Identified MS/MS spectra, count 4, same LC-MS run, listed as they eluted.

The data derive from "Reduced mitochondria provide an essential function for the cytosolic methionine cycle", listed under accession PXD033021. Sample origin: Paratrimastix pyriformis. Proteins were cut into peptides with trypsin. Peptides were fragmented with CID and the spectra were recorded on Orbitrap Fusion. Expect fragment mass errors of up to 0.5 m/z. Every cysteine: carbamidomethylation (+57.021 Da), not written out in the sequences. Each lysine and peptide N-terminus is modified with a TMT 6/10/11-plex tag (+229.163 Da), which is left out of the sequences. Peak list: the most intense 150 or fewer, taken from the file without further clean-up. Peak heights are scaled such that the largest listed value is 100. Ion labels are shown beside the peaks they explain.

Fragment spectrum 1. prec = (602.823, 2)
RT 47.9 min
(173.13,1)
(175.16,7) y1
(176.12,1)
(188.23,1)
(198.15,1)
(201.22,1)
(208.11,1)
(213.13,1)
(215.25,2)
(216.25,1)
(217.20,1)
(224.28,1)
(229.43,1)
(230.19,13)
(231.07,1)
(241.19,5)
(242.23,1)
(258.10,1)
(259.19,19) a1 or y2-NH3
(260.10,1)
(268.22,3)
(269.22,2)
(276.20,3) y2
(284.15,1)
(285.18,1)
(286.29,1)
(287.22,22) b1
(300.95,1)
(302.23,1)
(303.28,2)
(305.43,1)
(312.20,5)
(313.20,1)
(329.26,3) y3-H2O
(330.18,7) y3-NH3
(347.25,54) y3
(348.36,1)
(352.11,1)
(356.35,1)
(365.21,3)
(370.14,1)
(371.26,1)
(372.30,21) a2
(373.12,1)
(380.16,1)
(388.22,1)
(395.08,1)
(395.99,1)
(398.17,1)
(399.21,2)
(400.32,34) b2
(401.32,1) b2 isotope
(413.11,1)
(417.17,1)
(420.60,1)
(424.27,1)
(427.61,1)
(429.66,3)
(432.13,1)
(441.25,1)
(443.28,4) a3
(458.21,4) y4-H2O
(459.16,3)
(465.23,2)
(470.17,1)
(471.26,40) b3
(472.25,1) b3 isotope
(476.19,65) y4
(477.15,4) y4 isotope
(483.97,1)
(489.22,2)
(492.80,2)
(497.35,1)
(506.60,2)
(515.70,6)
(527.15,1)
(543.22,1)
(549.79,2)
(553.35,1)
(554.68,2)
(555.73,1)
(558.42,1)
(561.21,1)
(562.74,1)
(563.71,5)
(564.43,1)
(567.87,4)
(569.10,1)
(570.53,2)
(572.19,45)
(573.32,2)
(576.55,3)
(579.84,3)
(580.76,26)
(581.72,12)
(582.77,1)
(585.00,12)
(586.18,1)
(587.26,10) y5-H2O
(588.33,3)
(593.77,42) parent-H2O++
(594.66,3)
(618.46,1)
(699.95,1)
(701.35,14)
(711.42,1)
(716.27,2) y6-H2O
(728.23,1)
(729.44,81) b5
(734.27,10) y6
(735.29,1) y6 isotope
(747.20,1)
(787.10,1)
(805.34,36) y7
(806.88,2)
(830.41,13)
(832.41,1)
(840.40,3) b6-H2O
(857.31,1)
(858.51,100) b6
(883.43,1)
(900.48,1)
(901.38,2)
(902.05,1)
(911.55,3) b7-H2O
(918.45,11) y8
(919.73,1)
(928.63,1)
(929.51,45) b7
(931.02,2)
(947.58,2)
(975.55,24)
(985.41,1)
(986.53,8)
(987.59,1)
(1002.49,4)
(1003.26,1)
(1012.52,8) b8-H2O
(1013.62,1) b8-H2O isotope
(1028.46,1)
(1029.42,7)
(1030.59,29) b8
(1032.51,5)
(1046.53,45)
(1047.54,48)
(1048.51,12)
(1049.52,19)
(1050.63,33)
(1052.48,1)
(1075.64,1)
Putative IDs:
#1 GIAEEEATR - very strong, 99%
Monoisotopic mass: 1203.6298 Da

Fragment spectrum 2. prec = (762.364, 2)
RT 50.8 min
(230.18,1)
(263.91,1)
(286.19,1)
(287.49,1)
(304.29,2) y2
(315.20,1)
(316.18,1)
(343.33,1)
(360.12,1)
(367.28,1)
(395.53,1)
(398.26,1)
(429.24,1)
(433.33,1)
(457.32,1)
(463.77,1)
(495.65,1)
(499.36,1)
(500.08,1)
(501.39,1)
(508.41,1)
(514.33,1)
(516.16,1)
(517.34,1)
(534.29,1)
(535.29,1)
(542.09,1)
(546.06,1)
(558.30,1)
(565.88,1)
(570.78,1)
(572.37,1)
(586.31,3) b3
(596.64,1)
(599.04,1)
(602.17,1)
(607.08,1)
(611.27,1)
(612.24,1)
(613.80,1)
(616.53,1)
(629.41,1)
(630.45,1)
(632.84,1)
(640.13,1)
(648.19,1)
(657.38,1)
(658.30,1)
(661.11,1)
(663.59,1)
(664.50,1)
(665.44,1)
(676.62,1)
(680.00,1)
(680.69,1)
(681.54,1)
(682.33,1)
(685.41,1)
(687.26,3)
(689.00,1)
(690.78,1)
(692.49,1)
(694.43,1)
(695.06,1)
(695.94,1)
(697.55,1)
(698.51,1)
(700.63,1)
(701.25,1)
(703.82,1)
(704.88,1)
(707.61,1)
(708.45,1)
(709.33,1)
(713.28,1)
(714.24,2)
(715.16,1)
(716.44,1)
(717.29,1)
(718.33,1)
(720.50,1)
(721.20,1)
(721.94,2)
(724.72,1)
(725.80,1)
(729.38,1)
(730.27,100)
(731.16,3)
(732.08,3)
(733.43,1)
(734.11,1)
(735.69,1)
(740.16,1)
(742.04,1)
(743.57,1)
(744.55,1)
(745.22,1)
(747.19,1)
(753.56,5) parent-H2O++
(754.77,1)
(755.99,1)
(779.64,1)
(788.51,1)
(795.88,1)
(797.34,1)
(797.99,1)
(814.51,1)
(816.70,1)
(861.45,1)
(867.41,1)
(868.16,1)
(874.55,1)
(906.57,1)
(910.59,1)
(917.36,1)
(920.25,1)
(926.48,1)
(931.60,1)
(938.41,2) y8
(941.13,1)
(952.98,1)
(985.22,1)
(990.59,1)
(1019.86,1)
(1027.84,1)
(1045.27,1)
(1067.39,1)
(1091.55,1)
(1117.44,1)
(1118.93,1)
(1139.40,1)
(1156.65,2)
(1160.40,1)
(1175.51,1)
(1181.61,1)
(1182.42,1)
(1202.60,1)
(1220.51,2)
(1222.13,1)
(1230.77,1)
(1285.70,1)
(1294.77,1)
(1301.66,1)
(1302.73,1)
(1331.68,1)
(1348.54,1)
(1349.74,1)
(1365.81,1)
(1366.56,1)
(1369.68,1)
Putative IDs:
#1 LNEAGM(ox)ETEER - strong, 90%
Monoisotopic mass: 1522.7136 Da

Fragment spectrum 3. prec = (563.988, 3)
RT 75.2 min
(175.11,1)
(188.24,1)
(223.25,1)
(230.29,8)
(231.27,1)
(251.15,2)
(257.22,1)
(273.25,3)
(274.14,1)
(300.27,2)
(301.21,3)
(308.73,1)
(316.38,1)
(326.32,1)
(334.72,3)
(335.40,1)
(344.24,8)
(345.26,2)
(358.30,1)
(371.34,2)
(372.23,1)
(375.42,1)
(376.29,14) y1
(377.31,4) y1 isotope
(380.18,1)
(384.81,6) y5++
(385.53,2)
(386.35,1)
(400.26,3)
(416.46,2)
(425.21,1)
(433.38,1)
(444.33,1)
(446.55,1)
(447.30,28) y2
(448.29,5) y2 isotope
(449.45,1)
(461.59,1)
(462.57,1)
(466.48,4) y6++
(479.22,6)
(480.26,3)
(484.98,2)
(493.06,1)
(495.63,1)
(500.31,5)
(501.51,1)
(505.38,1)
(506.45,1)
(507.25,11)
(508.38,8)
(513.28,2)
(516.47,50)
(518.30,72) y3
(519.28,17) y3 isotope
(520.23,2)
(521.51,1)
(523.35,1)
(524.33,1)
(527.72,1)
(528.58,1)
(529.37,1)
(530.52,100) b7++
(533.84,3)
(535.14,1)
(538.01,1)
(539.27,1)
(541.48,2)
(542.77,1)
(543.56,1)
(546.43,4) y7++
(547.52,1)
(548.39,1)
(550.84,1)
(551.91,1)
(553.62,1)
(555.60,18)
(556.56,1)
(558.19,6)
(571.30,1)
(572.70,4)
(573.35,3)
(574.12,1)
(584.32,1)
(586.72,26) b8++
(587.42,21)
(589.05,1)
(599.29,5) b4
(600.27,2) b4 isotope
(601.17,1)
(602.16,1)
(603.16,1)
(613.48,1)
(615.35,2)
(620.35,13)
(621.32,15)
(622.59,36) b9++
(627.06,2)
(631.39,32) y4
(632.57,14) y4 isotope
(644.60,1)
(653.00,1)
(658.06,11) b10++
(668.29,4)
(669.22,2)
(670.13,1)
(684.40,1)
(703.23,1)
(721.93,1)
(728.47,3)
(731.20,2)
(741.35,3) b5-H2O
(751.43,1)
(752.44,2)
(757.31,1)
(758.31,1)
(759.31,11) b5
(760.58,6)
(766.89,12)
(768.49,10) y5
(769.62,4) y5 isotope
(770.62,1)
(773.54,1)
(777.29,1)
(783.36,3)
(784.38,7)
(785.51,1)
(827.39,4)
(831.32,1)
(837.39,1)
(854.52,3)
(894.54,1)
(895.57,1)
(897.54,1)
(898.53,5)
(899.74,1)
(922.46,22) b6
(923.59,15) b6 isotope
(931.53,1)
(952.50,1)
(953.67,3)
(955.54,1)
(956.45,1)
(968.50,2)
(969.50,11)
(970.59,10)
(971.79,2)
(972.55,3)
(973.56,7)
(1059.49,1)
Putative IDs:
#1 GVNVCYHLAAK - very strong, 99%
Monoisotopic mass: 1688.9438 Da

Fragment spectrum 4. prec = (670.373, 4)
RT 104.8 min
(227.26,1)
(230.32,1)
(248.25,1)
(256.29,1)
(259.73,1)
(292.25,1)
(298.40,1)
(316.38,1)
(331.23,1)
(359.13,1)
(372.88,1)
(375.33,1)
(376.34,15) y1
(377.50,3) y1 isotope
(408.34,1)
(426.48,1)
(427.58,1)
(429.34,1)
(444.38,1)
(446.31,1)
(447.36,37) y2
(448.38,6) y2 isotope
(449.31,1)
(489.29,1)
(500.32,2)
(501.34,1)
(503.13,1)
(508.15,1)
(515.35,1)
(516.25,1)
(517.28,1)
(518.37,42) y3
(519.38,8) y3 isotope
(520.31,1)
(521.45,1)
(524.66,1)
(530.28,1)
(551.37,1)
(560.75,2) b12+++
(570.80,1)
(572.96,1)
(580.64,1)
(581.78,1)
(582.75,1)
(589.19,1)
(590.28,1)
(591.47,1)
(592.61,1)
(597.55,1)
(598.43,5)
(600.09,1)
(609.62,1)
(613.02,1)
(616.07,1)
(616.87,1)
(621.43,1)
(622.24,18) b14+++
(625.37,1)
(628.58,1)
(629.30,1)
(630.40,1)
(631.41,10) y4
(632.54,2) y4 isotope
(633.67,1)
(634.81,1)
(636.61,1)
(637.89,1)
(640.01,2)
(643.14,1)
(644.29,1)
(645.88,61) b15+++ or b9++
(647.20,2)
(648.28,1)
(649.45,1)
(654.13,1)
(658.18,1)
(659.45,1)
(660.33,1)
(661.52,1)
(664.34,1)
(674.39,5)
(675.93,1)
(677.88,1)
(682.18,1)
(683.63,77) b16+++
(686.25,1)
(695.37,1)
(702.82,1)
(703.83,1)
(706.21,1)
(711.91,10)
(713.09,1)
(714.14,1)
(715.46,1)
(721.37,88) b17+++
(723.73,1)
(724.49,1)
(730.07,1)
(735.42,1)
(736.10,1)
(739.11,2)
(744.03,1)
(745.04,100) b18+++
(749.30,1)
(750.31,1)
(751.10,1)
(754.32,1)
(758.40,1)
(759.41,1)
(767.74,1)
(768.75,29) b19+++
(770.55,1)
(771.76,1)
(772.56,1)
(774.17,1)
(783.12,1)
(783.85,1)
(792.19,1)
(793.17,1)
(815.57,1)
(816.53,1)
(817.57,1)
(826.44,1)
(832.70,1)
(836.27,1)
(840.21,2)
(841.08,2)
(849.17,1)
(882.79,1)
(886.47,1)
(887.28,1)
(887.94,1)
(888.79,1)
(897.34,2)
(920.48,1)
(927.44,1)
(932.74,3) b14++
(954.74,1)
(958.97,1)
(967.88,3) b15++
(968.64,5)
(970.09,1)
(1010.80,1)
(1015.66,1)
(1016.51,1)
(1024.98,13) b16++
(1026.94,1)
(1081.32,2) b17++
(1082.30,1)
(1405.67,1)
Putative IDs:
#1 TLAENEQFQDHHLAALLAAK - strong, 90%
Monoisotopic mass: 2677.4593 Da